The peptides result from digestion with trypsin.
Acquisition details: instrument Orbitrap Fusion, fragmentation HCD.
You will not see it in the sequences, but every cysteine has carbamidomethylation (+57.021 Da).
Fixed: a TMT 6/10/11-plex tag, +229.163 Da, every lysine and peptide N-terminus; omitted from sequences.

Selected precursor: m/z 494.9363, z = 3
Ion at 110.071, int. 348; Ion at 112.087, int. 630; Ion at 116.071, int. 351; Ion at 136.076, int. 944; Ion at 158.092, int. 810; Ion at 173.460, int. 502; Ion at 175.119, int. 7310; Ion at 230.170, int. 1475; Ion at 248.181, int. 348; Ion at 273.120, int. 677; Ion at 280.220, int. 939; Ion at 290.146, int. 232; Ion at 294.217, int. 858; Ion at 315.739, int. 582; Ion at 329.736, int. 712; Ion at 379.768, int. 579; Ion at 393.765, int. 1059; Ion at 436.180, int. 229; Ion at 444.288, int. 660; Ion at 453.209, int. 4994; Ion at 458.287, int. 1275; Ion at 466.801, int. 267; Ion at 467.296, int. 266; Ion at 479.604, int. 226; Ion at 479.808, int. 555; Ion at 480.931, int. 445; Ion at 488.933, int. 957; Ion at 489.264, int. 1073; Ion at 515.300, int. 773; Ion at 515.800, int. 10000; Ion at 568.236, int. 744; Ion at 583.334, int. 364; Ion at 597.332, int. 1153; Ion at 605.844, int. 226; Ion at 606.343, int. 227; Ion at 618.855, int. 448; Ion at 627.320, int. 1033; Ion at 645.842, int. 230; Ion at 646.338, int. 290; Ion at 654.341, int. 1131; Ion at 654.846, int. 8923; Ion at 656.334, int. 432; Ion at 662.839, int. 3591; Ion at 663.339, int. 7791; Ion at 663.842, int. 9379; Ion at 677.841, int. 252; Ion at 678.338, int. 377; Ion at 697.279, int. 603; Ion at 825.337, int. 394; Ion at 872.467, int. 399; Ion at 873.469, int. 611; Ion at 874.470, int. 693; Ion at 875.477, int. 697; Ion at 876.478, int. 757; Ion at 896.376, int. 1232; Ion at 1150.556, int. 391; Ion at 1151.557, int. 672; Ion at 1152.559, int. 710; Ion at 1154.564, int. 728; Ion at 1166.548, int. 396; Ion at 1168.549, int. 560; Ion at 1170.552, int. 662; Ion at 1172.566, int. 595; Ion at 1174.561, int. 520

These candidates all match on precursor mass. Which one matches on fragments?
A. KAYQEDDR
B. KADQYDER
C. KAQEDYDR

Candidate C.

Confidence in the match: confident
Interpreted peaks: 112.087 = R-NH3 immonium, 136.076 = Y immonium, 158.092 = y1-NH3, 175.119 = y1, 230.170 = whole tag, 273.120 = y2-NH3, 290.146 = y2, 294.217 = b1^2, 329.736 = b2^2, 393.765 = b3^2, 436.180 = y3-NH3, 453.209 = y3, 458.287 = b4^2, 488.933 = p-H2O^3, 489.264 = p-NH3^3, 515.800 = b5^2, 568.236 = y4, 597.332 = b6^2, 645.842 = b7-H2O^2, 646.338 = b7-NH3^2, 654.846 = b7^2, 697.279 = y5, 825.337 = y6, 896.376 = y7